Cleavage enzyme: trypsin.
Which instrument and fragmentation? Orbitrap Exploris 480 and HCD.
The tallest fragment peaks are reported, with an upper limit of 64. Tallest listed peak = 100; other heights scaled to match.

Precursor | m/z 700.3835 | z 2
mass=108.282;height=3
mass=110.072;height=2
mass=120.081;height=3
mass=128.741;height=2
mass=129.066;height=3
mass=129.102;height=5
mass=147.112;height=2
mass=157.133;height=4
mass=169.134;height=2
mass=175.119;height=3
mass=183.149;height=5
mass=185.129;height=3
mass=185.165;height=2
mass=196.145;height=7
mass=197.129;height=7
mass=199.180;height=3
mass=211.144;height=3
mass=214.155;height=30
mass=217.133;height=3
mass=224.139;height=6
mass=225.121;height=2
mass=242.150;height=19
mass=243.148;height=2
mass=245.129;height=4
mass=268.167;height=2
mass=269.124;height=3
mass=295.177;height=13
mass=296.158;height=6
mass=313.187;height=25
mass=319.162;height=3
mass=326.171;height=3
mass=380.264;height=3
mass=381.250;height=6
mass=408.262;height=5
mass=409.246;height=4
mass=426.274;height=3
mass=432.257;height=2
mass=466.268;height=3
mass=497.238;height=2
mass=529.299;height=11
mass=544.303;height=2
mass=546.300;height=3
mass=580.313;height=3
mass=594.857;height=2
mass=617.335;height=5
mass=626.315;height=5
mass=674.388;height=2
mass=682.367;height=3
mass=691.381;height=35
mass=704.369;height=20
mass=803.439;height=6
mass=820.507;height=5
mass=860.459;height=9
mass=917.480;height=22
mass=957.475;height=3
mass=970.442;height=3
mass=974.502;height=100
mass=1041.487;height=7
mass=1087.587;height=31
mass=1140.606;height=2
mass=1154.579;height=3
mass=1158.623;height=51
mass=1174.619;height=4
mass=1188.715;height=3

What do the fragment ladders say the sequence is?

With a charge of 2+, the precursor at m/z 700.3835 amounts to 1398.752 Da as a neutral molecule.

We read the y series from the C-terminus, starting from water plus a proton (19.018):
y1 175.119: +156.101 = R
y? 432.257: +257.138 = possibly E + K, or R + T (order not shown)
y? 546.300: +114.043 = N
y? 617.335: +71.035 = A
y? 704.369: +87.034 = S
y? 803.439: +99.070 = V
y? 860.459: +57.020 = G
y? 917.480: +57.021 = G
y? 974.502: +57.022 = G
y? 1087.587: +113.085 = L/I
y? 1158.623: +71.036 = A
Mass difference, last y ion to MH+: 241.14 = possibly L/I + Q (order not shown)

The b-ion series, read from the N-terminus, with a start of 1.007 (one proton):
b2 242.150: +241.143 = possibly L/I + Q (order not shown)
b3 313.187: +71.037 = A
b4 426.274: +113.087 = L/I

Together the steps give [241.143 Da]ALGGGVSAN[257.138 Da]R, with each open stretch written as its mass. I and L are not distinguished.

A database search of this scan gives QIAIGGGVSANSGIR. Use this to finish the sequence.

241.143 = QI (calculated 241.143)
257.138 = SGI (calculated 257.138)
Calculated mass 1398.758 Da; observed 1398.752 Da.

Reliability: good
What each peak is: 157.133 internal IA-CO, 175.119 y1, 185.129 internal IA, 214.155 a2, 224.139 b2-H2O, 225.121 b2-NH3, 242.150 b2, 295.177 b3-H2O, 296.158 b3-NH3, 313.187 b3, 408.262 b4-H2O, 409.246 b4-NH3, 426.274 b4, 432.257 y4, 466.268 b5-NH3, 546.300 y5, 580.313 b7-NH3, 617.335 y6, 691.381 precursor-H2O++, 704.369 y7, 803.439 y8, 860.459 y9, 917.480 y10, 957.475 y11-NH3, 974.502 y11, 1087.587 y12, 1140.606 y13-H2O, 1158.623 y13